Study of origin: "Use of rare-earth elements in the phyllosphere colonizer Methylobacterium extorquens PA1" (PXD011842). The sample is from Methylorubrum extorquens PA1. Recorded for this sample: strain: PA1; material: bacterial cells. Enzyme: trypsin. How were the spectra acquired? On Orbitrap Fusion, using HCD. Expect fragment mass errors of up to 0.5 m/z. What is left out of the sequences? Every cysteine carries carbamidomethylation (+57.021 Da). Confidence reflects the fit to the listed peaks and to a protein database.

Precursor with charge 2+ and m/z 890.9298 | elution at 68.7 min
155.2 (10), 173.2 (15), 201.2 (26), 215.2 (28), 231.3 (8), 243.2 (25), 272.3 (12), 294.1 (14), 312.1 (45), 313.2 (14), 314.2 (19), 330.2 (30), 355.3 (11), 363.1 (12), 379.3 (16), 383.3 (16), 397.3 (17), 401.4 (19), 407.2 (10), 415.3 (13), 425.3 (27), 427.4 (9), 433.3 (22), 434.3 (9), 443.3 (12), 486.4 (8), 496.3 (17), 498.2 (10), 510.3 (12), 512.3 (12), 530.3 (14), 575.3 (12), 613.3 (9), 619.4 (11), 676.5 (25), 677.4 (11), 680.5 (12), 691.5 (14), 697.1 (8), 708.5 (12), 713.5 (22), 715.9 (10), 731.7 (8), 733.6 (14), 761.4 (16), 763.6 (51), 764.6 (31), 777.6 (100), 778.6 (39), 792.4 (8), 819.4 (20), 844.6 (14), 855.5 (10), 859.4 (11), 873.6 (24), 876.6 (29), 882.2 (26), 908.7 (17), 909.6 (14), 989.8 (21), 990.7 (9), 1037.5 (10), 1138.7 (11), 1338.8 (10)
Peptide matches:
1. EISIAETEMPGLM(ox)STR (strong, 85%)
2. EISIAETEM(ox)PGLMSTR (very weak, 15%)
Mods: oxidation on M13; Theoretical neutral mass: 1779.8383 Da; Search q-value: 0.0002; Order taken from the database: E1-I2, A5-E6, G11-L12, S14-R16
Peak labels (first sequence): 363.1 [y3], 510.3 [y4], 680.5 [y6], 777.6 [y7], 908.7 [y8], 1037.5 [y9], 1138.7 [y10], 1338.8 [y12], 243.2 [b2], 330.2 [b3], 443.3 [b4], 873.6 [b8], 312.1 [b3-H2O], 425.3 [b4-H2O], 496.3 [b5-H2O], 855.5 [b8-H2O], 215.2 [a2], 415.3 [a4], 486.4 [a5], 882.2 [precursor-H2O++], 778.6 [y7 iso1]